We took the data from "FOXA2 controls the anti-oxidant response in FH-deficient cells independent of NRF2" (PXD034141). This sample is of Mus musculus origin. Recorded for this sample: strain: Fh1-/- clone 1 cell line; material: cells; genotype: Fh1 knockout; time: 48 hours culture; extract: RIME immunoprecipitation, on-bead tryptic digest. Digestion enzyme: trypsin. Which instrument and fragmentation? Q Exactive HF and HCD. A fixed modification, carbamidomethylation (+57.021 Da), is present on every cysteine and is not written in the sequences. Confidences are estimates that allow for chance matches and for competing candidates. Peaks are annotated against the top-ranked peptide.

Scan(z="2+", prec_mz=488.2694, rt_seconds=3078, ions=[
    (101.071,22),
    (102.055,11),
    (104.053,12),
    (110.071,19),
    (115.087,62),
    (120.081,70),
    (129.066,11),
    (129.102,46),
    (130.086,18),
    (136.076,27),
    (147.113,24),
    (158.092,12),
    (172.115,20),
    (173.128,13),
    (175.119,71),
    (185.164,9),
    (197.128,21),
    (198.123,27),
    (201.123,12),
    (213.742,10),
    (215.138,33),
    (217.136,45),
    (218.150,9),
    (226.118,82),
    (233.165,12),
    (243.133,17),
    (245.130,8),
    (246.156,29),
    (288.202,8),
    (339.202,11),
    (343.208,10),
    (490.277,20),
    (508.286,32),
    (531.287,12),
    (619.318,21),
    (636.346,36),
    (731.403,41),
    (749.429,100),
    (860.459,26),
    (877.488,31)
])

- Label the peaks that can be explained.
  * 175.12 = y1
* 217.14 = a2
* 731.40 = y7
* 246.16 = y2
* 104.05 = immonium M
* 531.29 = y5
* 158.09 = y1-17
* 245.13 = b2

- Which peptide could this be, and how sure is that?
  MISILGDAR (prob. 0.98)

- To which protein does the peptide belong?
  Leucine-rich repeat-containing protein 49 (Lrrc49, Q91YK0), residues 560 to 568.

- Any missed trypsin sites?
  Missed sites: 0.

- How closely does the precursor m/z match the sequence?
  Since the calculated m/z is 488.2682, the error works out to +2.4 ppm.

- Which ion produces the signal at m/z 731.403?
  Peak m/z 731.403 -> y7: the last 7 residues (SILGDAR), charge 1+.